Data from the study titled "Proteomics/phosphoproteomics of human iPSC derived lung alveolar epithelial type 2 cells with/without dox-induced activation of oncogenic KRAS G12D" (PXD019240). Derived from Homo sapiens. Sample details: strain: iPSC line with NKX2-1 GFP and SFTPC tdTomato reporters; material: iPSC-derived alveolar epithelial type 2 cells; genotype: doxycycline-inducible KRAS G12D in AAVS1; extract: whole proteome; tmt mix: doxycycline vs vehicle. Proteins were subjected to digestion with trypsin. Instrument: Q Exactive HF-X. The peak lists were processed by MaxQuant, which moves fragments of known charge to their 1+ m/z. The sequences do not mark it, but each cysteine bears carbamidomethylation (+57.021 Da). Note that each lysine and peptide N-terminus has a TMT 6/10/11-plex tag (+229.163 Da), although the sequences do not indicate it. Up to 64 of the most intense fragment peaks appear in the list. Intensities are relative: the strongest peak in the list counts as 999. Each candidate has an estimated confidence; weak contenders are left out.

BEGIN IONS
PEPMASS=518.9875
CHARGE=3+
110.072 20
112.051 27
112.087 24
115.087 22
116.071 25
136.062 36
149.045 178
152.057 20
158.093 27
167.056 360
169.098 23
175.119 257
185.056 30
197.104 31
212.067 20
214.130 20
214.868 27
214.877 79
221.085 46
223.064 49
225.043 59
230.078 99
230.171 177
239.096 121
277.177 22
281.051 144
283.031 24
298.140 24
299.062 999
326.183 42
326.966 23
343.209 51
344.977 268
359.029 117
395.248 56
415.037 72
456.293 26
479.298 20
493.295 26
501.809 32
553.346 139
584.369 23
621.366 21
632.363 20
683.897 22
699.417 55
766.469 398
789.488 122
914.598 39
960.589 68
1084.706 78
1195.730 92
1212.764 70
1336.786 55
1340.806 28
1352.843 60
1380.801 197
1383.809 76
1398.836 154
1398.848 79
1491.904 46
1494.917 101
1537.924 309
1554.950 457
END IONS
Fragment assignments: immonium R-NH3 = 112.087, y_1-NH3 = 158.093, y_1 = 175.119, tag ion = 230.171, y_5(2+) = 277.177, y_3-NH3 = 326.183, y_3 = 343.209, b_3(2+) = 395.248, y_4 = 456.293, b_5-NH3(2+) = 493.295, b_5(2+) = 501.809, y_5 = 553.346, y_7 = 766.469, b_3 = 789.488, b_7-NH3 = 1195.730, prec = 1554.950
Ranked matches:
- SKDGRPLPAR, very strong, 99%
Calculated monoisotopic mass: 1553.9408 Da | Error: -0.1 ppm | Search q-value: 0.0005 | Protein match: Lysosomal cobalamin transport escort protein LMBD1 (LMBRD1, Q9NUN5) | Protein positions: 255-264 | Neutral mass: 1553.941 Da